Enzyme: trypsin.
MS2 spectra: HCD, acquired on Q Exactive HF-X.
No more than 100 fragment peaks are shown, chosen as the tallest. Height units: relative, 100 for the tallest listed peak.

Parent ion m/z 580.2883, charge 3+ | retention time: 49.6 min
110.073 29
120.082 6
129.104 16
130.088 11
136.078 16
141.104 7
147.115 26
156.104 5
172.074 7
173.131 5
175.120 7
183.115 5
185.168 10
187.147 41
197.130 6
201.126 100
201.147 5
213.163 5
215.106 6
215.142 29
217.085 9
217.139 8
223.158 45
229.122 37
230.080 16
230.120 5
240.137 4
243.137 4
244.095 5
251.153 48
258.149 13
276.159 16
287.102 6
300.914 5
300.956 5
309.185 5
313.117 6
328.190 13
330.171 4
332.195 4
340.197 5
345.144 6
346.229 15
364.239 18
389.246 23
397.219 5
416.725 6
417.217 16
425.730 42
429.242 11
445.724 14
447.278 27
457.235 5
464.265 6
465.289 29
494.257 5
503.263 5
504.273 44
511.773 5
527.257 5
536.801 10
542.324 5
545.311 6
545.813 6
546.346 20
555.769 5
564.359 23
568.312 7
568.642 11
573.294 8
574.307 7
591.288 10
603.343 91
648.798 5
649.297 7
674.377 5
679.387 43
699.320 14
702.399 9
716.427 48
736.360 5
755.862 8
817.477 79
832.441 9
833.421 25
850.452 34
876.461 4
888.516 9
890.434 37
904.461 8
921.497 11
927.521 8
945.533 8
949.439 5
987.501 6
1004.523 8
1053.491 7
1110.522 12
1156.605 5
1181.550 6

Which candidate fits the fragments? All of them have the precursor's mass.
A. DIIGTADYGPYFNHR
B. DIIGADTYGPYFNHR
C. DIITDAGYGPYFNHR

C, namely DIITDAGYGPYFNHR.

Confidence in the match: 0.99
Matched peaks: [(175.12, "y1 +R"), (573.29, "y4 +FNH"), (736.36, "y5 +Y"), (833.42, "y6 +P"), (417.22, "y6^2+"), (890.43, "y7 +G"), (445.72, "y7^2+"), (1053.49, "y8 +Y"), (527.26, "y8^2+"), (1110.52, "y9 +G"), (555.77, "y9^2+"), (1181.55, "y10 +A"), (591.29, "y10^2+"), (648.80, "y11^2+ +D"), (699.32, "y12^2+ +T"), (755.86, "y13^2+ +I"), (229.12, "b2 +DI"), (201.13, "a2"), (244.10, "internal-DAG"), (330.17, "internal-ITD"), (345.14, "internal-TDAG"), (110.07, "imm(H)"), (120.08, "imm(F)"), (136.08, "imm(Y)"), (649.30, "y11^2+ isotope")]
Probably co-isolated: HILTVDNGATIVDLEK (3+, m/z 579.99): y1 147.12, b2 251.15, y2 276.16, b3 364.24, y3 389.25, b4 465.29, y4 504.27, b5 564.36, y5 603.34, b6 679.39, y6 716.43, y7 817.48, b8 850.45, y8 888.52, y9 945.53